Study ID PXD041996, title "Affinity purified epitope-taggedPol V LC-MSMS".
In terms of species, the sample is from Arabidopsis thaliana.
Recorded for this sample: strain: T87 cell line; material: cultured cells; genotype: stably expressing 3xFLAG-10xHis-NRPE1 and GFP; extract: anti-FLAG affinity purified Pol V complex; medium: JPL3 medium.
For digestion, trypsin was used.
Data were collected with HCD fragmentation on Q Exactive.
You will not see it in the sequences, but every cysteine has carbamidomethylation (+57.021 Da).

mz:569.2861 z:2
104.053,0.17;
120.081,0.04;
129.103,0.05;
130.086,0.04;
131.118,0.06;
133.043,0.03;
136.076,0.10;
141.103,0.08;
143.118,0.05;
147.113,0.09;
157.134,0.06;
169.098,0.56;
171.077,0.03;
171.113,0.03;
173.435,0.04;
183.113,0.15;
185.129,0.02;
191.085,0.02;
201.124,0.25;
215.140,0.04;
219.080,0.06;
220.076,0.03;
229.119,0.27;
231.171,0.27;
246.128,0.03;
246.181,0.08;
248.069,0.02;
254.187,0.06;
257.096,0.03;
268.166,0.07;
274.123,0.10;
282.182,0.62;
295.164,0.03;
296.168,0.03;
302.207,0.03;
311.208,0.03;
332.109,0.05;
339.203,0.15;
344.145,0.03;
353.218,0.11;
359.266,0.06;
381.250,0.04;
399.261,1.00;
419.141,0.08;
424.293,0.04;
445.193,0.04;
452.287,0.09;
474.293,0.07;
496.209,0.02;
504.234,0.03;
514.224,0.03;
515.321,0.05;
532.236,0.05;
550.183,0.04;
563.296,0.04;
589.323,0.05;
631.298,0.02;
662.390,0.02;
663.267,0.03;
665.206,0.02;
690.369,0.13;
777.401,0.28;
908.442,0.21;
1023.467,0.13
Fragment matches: y1 = 147.113; y5 = 515.321; y6 = 662.390; b2 = 248.069; y1-H2O = 129.103; y1-NH3 = 130.086; y2-NH3 = 201.124; a1 = 133.043; a2 = 220.076; F immonium = 120.081
Interpretation: CSVEFPLSAK
Reliability: possible, 50%
Precursor neutral mass: 1136.558 Da